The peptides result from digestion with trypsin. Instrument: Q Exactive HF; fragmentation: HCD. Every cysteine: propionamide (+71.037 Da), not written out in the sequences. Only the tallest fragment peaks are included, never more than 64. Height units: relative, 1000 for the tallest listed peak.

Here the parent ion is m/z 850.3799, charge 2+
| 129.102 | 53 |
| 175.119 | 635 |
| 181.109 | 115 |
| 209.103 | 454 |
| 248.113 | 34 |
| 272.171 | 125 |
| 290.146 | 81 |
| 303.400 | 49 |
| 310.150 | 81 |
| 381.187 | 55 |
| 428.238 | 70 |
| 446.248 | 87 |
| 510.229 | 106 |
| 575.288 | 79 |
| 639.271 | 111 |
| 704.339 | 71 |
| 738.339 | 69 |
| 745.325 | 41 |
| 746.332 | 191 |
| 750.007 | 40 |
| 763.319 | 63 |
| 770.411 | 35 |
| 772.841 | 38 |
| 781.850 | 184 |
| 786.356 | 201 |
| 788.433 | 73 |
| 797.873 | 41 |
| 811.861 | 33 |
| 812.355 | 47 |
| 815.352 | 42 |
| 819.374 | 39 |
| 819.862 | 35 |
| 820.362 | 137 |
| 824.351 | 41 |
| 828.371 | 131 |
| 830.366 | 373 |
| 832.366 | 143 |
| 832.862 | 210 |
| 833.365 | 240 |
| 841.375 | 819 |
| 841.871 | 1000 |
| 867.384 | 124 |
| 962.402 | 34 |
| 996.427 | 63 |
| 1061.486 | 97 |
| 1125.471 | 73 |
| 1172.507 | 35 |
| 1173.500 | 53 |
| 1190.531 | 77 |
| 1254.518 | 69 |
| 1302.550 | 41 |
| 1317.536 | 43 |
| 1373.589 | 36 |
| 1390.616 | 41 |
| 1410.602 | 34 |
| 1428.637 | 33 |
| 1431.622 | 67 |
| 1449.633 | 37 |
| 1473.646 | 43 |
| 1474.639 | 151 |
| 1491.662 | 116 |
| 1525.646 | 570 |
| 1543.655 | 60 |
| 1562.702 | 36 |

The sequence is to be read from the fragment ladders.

The neutral mass calculated from the precursor m/z 850.3799 and charge 2+ is 1698.745 Da.

For the y series, read from the C-terminus and start from water plus a proton (19.018):
y1 175.119: +156.101 = R
y2 290.146: +115.027 = D
y3 446.248: +156.102 = R
y4 575.288: +129.040 = E
y5 704.339: +129.051 = E
y6 833.365: +129.026 = E
y7 962.402: +129.037 = E
y8 1061.486: +99.084 = V
y9 1190.531: +129.045 = E
y11 1390.616: +200.085 = a gap (could be A + E, in either order)
y12 1491.662: +101.046 = T
y13 1562.702: +71.040 = A
The whole peptide (MH+) lies 137.05 above the last y ion, matching H

b ladder from the N-terminus, baseline proton = 1.007:
b2 209.103: +208.096 = a gap (could be A + H, in either order)
b3 310.150: +101.047 = T
b4 381.187: +71.037 = A
b5 510.229: +129.042 = E
b6 639.271: +129.042 = E
b7 738.339: +99.068 = V
b8 867.384: +129.045 = E
b9 996.427: +129.043 = E
b10 1125.471: +129.044 = E
b11 1254.518: +129.047 = E
b12 1410.602: +156.084 = R
b13 1525.646: +115.044 = D
Difference between MH+ less water and the last b ion: 156.10 = R

For the matched peptide, HATAEEVEEEERDR, the calculated mass is 1698.745 Da.

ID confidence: confident
Ion assignments: 841.87 prec-17^2, 841.38 prec-18^2, 175.12 y1, 1525.65 b13, 209.10 b2, 833.37 y6, 746.33 y12^2, 781.85 y13^2, 1474.64 y12-17, 867.38 b8, 1491.66 y12, 181.11 a2, 639.27 b6, 510.23 b5, 1061.49 y8, 446.25 y3, 310.15 b3, 290.15 y2, 575.29 y4, 1190.53 y9, 1125.47 b10, 704.34 y5, 428.24 y3-18, 1254.52 b11, 738.34 b7, 763.32 b13^2, 996.43 b9, 381.19 b4, 1173.50 y9-17, 1473.65 y12-18, 815.35 y6-18, 1390.62 y11, 1302.55 y10-17, 772.84 y13-18^2, 1373.59 y11-17, 1562.70 y13, 1172.51 y9-18, 1410.60 b12, 962.40 y7